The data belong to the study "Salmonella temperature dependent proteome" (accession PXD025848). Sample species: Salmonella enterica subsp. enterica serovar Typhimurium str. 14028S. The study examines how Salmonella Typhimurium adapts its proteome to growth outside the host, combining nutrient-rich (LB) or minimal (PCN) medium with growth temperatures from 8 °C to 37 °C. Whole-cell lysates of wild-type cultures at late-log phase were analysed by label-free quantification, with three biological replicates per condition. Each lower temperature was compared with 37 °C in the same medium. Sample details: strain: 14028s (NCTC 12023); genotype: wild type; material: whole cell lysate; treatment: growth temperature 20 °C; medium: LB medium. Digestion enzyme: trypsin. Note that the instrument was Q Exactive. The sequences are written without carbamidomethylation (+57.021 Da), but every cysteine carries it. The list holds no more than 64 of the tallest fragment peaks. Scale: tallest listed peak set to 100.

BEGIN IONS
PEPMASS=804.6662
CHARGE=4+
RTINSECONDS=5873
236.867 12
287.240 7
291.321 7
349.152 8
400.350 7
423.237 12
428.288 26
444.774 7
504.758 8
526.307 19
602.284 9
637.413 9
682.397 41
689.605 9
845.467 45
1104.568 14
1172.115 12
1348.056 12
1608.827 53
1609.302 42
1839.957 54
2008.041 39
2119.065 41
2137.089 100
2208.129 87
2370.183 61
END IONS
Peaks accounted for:
- 526.307: y4
- 682.397: y6
- 845.467: y7
- 423.237: y7++
- 504.758: y8++
- 1839.957: b16
- 2008.041: b18
- 2137.089: b19
- 2208.129: b20
- 1104.568: b20++
- 2119.065: b19-H2O
Ranked matches:
1) SNNIRIEEDLLGTREVPAEAYYGVHTLR 90%
Chemical formula: C140H223N41O46; Theoretical neutral mass: 3214.6371 Da; Precursor error: -0.4 ppm; Cleavages seen: 7 of 27; Observed mass: 3214.636 Da; Stretches of unproven order: S1-V16, P17-A18, G23-V24, H25-R28